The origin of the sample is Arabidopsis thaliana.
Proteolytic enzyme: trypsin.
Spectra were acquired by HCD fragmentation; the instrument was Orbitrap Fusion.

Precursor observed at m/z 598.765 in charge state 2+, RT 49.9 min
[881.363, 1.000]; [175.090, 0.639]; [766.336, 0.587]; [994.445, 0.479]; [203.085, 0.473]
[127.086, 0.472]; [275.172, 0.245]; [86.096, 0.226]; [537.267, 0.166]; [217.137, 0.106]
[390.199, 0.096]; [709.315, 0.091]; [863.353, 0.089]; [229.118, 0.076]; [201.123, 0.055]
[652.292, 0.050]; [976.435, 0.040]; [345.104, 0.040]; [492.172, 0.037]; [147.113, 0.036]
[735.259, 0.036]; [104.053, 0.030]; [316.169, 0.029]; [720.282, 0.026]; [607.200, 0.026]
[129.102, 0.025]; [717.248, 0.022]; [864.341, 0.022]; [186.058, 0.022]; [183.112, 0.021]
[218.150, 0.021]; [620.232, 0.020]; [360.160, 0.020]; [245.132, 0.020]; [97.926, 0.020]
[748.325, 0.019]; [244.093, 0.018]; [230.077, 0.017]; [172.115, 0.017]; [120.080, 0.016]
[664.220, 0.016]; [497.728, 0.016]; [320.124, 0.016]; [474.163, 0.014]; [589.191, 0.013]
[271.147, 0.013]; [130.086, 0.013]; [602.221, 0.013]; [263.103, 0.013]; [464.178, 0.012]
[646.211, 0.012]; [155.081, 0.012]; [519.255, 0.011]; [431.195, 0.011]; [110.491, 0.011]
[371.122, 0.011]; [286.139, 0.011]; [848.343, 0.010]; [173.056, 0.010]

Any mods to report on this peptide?
No modifications to list.

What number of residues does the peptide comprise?
The peptide is 12 residues long.

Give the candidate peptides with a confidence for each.
AMIDGGDFDGAK (confident, 99%)

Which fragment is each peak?
86.096 (imm L/I); 104.053 (imm M); 120.080 (imm F); 129.102 (y1-H2O); 130.086 (y1-NH3); 147.113 (y1); 173.056 (int(DG)); 175.090 (a2); 201.123 (y2-NH3); 203.085 (b2); 217.137 (int(MI-CO)); 218.150 (y2); 229.118 (int(ID)); 230.077 (int(DGG)); 244.093 (int(DGA)); 245.132 (int(MI)); 263.103 (int(DF)); 275.172 (y3); 286.139 (int(IDG)); 316.169 (b3); 320.124 (int(GDF)); 345.104 (int(DGGD)); 360.160 (int(MID)); 390.199 (y4); 431.195 (b4); 497.728 (y10^2); 519.255 (y5-H2O); 537.267 (y5); 652.292 (y6); 709.315 (y7); 748.325 (y8-H2O); 766.336 (y8); 863.353 (y9-H2O); 864.341 (y9-NH3); 881.363 (y9); 976.435 (y10-H2O); 994.445 (y10)

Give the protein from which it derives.
Protochlorophyllide reductase B, chloroplastic (PORB, P21218), residues 263 to 274 (shared; other genes: 1).

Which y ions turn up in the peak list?
y1, y2, y3, y4, y5, y6, y7, y8, y9 and y10.